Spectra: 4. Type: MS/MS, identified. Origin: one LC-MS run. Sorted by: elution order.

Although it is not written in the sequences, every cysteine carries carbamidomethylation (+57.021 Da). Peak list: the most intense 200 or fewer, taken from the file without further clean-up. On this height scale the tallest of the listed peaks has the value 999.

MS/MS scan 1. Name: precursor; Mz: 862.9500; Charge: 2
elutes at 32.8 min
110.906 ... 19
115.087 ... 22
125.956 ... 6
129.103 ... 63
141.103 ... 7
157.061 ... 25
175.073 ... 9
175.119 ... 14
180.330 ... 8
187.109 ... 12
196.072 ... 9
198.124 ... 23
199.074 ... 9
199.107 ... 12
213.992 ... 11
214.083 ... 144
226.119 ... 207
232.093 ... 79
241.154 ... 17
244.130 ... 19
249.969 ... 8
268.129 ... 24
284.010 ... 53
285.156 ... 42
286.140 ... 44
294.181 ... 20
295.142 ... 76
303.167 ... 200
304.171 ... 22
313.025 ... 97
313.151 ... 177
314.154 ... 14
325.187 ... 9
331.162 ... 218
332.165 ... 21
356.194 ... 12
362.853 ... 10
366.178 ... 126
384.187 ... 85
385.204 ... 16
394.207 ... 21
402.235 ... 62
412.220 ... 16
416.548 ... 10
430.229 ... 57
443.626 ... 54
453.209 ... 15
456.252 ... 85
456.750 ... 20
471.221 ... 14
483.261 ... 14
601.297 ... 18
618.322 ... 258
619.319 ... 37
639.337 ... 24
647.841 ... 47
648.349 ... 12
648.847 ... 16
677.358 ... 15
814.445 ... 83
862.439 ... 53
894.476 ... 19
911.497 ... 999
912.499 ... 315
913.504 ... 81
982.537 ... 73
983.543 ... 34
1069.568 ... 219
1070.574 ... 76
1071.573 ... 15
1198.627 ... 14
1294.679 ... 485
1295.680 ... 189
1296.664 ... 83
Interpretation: SSGVVPQSAPPVPTASSR picked at isotope +1
Reliability: fairly confident, 90%
Lower-ranked matches: nothing close
Matched peaks:
y1	175.12
y6	618.32
y8	814.45
y9	911.50
y9^2	456.25
y10	982.54
y11	1069.57
y13	1294.68
y13^2	647.84
b2	175.07
b3	232.09
b4	331.16
b5	430.23
y6-NH3	601.30
y9-NH3	894.48
y10-NH3^2	483.26
b2-H2O	157.06
b3-H2O	214.08
b4-H2O	313.15
b5-H2O	412.22
a4	303.17
a5	402.24
internal PQ-CO	198.12
internal PT	199.11
internal PQ	226.12
internal SGV	244.13
internal PPV	294.18
internal VPQ	325.19
internal PQSA	384.19
a4 isotope	304.17
b4-H2O isotope	314.15
b4 isotope	332.17
y9^2 isotope	456.75
y6 isotope	619.32
y13^2 isotope	648.35
y13^2 2nd isotope	648.85
y9 isotope	912.50
y9 2nd isotope	913.50
y10 isotope	983.54
y11 isotope	1070.57
y11 2nd isotope	1071.57
y13 isotope	1295.68

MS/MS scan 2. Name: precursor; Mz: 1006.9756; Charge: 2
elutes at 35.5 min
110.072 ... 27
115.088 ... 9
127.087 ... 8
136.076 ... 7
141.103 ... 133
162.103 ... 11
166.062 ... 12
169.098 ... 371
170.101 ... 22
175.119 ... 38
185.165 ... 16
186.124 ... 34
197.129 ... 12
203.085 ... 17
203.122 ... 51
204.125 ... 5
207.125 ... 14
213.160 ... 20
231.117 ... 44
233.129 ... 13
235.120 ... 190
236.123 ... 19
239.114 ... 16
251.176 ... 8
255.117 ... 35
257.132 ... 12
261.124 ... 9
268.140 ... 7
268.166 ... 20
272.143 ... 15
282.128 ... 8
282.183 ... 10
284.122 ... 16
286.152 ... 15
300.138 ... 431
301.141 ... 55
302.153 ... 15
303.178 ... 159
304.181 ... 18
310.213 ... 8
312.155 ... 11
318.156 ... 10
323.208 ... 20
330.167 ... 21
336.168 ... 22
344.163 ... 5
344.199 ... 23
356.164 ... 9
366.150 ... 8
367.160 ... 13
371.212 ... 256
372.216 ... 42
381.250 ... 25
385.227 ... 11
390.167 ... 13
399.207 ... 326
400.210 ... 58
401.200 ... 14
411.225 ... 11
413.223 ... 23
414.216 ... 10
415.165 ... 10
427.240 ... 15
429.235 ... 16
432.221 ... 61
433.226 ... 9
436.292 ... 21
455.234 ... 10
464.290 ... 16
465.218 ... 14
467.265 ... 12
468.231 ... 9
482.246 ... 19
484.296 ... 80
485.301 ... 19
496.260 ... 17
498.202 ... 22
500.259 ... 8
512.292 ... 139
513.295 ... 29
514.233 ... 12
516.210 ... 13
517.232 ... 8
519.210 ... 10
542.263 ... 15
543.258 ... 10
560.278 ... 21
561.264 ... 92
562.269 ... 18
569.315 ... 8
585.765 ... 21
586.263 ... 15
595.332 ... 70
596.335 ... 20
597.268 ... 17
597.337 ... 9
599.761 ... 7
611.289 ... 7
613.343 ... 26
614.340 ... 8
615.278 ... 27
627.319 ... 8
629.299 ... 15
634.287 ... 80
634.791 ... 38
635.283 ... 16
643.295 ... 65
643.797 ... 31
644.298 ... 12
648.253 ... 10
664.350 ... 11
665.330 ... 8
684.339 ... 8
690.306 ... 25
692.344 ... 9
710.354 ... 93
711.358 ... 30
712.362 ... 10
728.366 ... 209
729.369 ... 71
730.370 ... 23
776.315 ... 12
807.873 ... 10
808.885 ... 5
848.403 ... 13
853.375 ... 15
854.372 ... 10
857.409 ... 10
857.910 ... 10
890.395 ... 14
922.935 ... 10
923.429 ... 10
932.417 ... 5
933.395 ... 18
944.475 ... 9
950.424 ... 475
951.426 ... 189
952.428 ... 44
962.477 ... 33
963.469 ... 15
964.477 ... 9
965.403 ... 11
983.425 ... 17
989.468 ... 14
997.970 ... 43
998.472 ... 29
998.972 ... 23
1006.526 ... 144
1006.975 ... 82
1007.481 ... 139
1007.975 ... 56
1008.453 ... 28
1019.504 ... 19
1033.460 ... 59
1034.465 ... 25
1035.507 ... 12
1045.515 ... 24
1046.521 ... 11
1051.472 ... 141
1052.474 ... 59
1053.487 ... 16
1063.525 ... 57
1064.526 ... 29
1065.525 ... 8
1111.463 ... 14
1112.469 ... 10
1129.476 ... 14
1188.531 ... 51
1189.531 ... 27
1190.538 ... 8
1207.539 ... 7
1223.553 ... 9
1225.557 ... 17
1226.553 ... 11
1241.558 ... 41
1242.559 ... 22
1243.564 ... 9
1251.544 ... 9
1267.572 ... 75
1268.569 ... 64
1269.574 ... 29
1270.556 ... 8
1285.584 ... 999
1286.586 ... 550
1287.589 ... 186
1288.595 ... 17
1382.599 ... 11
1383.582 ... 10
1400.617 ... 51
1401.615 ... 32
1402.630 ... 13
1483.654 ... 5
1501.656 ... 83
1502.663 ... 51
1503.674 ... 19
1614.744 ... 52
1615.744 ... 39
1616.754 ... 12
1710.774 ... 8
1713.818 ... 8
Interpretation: PAMVLTDPHTPYEEEQR
Reliability: confident, 99%
Lower-ranked matches: nothing close
Matched peaks:
y1	175.12
y2	303.18
y3	432.22
y4	561.26
y5	690.31
y6	853.38
y7	950.42
y8	1051.47
y9	1188.53
y10	1285.58
y10^2	643.30
y11	1400.62
y12	1501.66
y13	1614.74
y13^2	807.87
y14	1713.82
y14^2	857.41
y15^2	922.94
b2	169.10
b3	300.14
b4	399.21
b5	512.29
b6	613.34
b7	728.37
b9	962.48
b10	1063.53
b15	1710.77
y2-NH3	286.15
y4-H2O	543.26
y7-H2O	932.42
y7-NH3	933.40
y8-H2O	1033.46
y8-H2O^2	517.23
y9-H2O^2	585.77
y10-H2O	1267.57
y10-H2O^2	634.29
y11-H2O	1382.60
y11-NH3	1383.58
y12-H2O	1483.65
y14-H2O^2	848.40
b3-H2O	282.13
b6-H2O	595.33
b7-H2O	710.35
b9-H2O	944.48
b10-H2O	1045.52
a2	141.10
a3	272.14
a4	371.21
a5	484.30
precursor-H2O^2	997.97
precursor^2	1006.98
internal VL-CO	185.17
internal AM	203.09
internal MV-CO	203.12
internal PH-CO	207.13
internal VL	213.16
internal MV	231.12
internal PY-CO	233.13
internal PH	235.12
internal HT	239.11
internal PY	261.12
internal AMV	302.15
internal LTD-H2O	312.16
internal PHT-H2O	318.16
internal LTD	330.17
internal PHT	336.17
internal MVL	344.20
internal PYE	390.17
internal VLTD	429.24
internal PYEE	519.21
internal PYEEE	648.25
internal PYEEEQ	776.32
imm(H)	110.07
imm(Y)	136.08
b2 isotope	170.10
internal MV-CO isotope	204.13
internal PH isotope	236.12
b3 isotope	301.14
y2 isotope	304.18
a4 isotope	372.22
b4 isotope	400.21
y3 isotope	433.23
a5 isotope	485.30
b5 isotope	513.30
y4 isotope	562.27
y9-H2O^2 isotope	586.26
b6-H2O isotope	596.34
b6-H2O 2nd isotope	597.34
y10-H2O^2 isotope	634.79
y10^2 isotope	643.80
y10^2 2nd isotope	644.30
b7-H2O isotope	711.36
b7-H2O 2nd isotope	712.36
b7 isotope	729.37
b7 2nd isotope	730.37
y6 isotope	854.37
y14^2 isotope	857.91
y15^2 isotope	923.43
y7 isotope	951.43
y7 2nd isotope	952.43
precursor-H2O^2 isotope	998.47
precursor-H2O^2 2nd isotope	998.97
precursor^2 isotope	1007.48
precursor^2 2nd isotope	1007.98
y8-H2O isotope	1034.47
b10-H2O isotope	1046.52
y8 isotope	1052.47
y8 2nd isotope	1053.49
b10 isotope	1064.53
b10 2nd isotope	1065.53
y9 isotope	1189.53
y9 2nd isotope	1190.54
y10-H2O isotope	1268.57
y10-H2O 2nd isotope	1269.57
y10 isotope	1286.59
y10 2nd isotope	1287.59
y10 3rd isotope	1288.60
y11 isotope	1401.62
y11 2nd isotope	1402.63
y12 isotope	1502.66
y12 2nd isotope	1503.67
y13 isotope	1615.74
y13 2nd isotope	1616.75

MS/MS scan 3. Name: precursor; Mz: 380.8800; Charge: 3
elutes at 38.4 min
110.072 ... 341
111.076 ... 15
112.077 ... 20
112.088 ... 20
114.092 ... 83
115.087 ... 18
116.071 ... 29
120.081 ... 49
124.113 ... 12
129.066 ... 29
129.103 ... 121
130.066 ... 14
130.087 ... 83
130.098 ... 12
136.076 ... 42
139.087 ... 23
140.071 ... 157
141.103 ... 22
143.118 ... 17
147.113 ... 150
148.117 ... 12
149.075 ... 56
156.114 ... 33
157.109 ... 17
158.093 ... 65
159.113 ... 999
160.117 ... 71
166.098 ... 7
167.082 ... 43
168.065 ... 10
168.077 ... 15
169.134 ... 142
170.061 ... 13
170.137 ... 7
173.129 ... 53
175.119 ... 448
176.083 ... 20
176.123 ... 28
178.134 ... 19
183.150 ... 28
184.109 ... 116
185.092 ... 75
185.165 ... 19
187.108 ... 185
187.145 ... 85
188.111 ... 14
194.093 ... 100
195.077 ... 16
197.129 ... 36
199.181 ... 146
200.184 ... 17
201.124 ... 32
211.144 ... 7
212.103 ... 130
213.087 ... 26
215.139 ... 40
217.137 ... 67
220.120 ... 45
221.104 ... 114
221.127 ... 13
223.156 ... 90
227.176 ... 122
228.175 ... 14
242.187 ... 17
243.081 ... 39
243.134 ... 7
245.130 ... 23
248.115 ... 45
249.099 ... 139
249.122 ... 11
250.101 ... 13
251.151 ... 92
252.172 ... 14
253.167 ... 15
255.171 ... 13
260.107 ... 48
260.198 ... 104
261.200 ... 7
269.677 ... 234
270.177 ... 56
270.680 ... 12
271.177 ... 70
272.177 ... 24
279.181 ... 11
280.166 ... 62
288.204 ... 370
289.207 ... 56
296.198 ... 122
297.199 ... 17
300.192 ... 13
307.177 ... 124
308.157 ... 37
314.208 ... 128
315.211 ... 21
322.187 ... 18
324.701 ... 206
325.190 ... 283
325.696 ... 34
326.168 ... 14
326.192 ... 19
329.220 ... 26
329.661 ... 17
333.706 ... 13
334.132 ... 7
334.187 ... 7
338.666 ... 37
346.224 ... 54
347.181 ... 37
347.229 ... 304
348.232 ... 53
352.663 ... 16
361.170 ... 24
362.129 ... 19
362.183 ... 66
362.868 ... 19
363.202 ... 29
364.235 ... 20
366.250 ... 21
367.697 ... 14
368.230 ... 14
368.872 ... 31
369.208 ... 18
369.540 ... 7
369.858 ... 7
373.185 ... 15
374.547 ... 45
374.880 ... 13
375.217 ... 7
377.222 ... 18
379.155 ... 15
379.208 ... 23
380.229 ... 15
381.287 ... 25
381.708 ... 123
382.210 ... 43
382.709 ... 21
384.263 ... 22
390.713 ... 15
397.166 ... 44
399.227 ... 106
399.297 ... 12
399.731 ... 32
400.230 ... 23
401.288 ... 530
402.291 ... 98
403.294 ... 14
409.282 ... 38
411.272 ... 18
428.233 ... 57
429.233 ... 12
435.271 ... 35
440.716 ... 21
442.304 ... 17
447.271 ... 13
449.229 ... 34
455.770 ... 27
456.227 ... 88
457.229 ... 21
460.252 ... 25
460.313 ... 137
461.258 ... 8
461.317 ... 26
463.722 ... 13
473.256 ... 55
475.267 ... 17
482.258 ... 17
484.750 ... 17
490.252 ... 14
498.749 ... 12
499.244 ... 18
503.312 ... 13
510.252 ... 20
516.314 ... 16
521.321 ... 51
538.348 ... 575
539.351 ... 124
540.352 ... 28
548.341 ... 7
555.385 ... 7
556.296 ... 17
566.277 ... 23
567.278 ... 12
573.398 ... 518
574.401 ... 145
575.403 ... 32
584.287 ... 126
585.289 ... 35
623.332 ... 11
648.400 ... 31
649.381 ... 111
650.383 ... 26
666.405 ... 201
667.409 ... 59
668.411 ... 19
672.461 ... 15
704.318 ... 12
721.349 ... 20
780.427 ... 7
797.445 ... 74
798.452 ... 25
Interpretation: QTLMQHILR picked at isotope +1
Reliability: fairly confident, 90%
Lower-ranked matches: nothing close
Matched peaks:
y1	175.12
y2	288.20
y3	401.29
y4	538.35
y4^2	269.68
y5	666.41
y5^2	333.71
y6	797.45
y6^2	399.23
y7^2	455.77
y1-H2O	157.11
y1-NH3	158.09
y2-NH3	271.18
y3-NH3	384.26
y4-NH3	521.32
y5-NH3	649.38
y6-NH3	780.43
y6-NH3^2	390.71
b2-H2O	212.10
b2-NH3	213.09
b3-H2O	325.19
b3-NH3	326.17
b4-H2O	456.23
b5-H2O	584.29
b6-H2O	721.35
precursor-H2O^3	374.55
internal HIL	364.24
internal QHI	379.21
internal MQH	397.17
internal LMQH	510.25
imm(H)	110.07
imm(R-NH3)	112.09
imm(H) isotope	111.08
y1 isotope	176.12
y4^2 isotope	270.18
y4^2 2nd isotope	270.68
y2 isotope	289.21
b3-H2O isotope	326.19
precursor-H2O^3 isotope	374.88
precursor-H2O^3 2nd isotope	375.22
y6^2 isotope	399.73
y6^2 2nd isotope	400.23
y3 isotope	402.29
y3 2nd isotope	403.29
b4-H2O isotope	457.23
y4 isotope	539.35
y4 2nd isotope	540.35
b5-H2O isotope	585.29
y5-NH3 isotope	650.38
y5 isotope	667.41
y5 2nd isotope	668.41
y6 isotope	798.45

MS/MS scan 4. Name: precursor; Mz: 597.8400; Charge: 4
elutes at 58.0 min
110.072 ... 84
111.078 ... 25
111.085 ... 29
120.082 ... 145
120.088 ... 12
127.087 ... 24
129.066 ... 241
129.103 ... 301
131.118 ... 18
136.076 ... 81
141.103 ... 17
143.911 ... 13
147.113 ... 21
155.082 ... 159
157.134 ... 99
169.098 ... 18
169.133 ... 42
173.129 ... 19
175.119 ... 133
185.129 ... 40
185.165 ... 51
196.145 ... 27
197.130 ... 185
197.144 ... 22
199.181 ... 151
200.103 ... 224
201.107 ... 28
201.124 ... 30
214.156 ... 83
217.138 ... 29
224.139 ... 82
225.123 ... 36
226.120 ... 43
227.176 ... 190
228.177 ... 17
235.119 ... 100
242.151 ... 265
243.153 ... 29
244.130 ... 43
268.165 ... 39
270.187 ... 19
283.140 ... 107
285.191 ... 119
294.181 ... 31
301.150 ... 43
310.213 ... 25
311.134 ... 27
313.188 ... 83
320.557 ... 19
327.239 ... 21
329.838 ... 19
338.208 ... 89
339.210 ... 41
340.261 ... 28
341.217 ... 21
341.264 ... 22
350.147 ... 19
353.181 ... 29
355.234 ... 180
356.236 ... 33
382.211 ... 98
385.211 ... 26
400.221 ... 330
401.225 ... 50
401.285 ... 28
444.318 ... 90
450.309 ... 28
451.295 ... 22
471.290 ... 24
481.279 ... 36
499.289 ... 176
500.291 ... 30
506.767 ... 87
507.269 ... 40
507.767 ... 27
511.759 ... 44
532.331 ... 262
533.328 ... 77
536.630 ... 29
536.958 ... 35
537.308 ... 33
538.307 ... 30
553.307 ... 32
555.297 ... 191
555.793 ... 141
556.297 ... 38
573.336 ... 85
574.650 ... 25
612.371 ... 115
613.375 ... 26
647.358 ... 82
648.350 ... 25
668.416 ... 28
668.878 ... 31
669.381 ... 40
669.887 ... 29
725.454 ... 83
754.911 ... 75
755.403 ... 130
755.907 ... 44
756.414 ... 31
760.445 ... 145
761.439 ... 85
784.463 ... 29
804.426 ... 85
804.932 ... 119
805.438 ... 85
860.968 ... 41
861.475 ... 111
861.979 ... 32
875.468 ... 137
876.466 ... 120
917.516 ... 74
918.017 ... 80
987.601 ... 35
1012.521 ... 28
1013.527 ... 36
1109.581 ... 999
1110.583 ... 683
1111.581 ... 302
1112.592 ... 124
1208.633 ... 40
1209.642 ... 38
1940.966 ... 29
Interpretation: AGALQ(deam)LLLVGDKVPHDLDMLLR
Reliability: fairly confident, 85%
Lower-ranked matches: AGALQLLLVGDKVPHDLDMLLR picked at isotope +1, doubtful, 10%
Either deamidation, or the instrument picked a heavier isotope.
Matched peaks for the leading candidate:
y1	175.12
y3	401.29
y4	532.33
y5	647.36
y6	760.45
y7	875.47
y8	1012.52
y8^2	506.77
y9	1109.58
y9^2	555.30
y10	1208.63
y11^2	668.88
y13^2	754.91
y14^2	804.43
y14^3	536.63
y15^2	860.97
y16^2	917.52
b2	129.07
b3	200.10
b4	313.19
b6-H2O	537.31
a4	285.19
internal GAL	242.15
internal GDK	301.15
internal LLL	340.26
internal PHD	350.15
internal LVGD	385.21
internal VGDK	400.22
imm(H)	110.07
b3 isotope	201.11
internal GAL isotope	243.15
internal VGDK isotope	401.23
y8^2 isotope	507.27
y8^2 2nd isotope	507.77
y9^2 isotope	555.79
y9^2 2nd isotope	556.30
y11^2 isotope	669.38
y11^2 2nd isotope	669.89
y14^2 isotope	804.93
y14^2 2nd isotope	805.44
y7 isotope	876.47
y16^2 isotope	918.02
y8 isotope	1013.53
y9 isotope	1110.58
y9 2nd isotope	1111.58
y9 3rd isotope	1112.59
y10 isotope	1209.64

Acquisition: Origin (species): Homo sapiens. The digesting enzyme was trypsin. Fragmentation technique: HCD.